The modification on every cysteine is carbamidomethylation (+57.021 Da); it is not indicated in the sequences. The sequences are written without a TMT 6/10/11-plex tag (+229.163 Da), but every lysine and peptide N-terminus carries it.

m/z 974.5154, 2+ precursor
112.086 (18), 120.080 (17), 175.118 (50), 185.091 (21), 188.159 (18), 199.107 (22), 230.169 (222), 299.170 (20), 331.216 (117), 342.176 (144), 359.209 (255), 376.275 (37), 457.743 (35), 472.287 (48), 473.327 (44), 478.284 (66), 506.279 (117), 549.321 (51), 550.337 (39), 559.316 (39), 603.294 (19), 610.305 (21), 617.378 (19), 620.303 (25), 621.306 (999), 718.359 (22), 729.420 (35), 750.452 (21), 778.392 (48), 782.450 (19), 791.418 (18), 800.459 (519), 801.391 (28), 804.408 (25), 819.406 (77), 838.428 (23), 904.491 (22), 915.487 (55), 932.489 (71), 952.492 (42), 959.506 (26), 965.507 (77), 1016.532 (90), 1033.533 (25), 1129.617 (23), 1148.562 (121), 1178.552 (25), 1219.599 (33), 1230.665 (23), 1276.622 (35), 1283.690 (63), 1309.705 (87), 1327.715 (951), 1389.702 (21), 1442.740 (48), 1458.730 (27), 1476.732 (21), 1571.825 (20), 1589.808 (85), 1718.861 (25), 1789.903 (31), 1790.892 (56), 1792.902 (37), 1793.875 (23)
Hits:
  EFDPTITDAGLSLPSR | 99%
Calculated monoisotopic mass: 1947.0152 Da
Share of listed intensity explained: 86%
Cleavages seen: 14 of 15
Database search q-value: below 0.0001
Protein's organism: Felis catus
Stretches of unproven order: P14-S15
Assigned peaks: 175.118 -> y1 | 472.287 -> y4 | 559.316 -> y5 | 729.420 -> y7 | 800.459 -> y8 | 915.487 -> y9 | 1016.532 -> y10 | 1129.617 -> y11 | 1230.665 -> y12 | 1327.715 -> y13 | 1442.740 -> y14 | 359.209 -> b1 | 506.279 -> b2 | 621.306 -> b3 | 718.359 -> b4 | 819.406 -> b5 | 932.489 -> b6 | 1033.533 -> b7 | 1148.562 -> b8 | 1219.599 -> b9 | 1276.622 -> b10 | 1389.702 -> b11 | 1476.732 -> b12 | 1589.808 -> b13 | 342.176 -> y3-NH3 | 782.450 -> y8-H2O | 1309.705 -> y13-H2O | 603.294 -> b3-H2O | 801.391 -> b5-H2O | 1458.730 -> b12-H2O | 331.216 -> a1 | 478.284 -> a2 | 904.491 -> a6 | 965.507 -> parent-H2O(2+) | 185.091 -> int(PS) | 199.107 -> int(PT) | 112.086 -> Imm-R-NH3 | 120.080 -> Imm-F | 230.169 -> cleaved tag

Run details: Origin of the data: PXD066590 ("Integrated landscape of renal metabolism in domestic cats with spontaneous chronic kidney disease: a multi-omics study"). Sample organism: Felis catus. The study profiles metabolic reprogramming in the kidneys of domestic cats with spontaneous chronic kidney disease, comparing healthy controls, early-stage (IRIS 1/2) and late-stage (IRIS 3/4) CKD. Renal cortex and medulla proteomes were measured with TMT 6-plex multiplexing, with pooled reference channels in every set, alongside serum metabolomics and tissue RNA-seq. Experimental condition: material: kidney cortex. The protease here was trypsin. Measured on Orbitrap Fusion Lumos.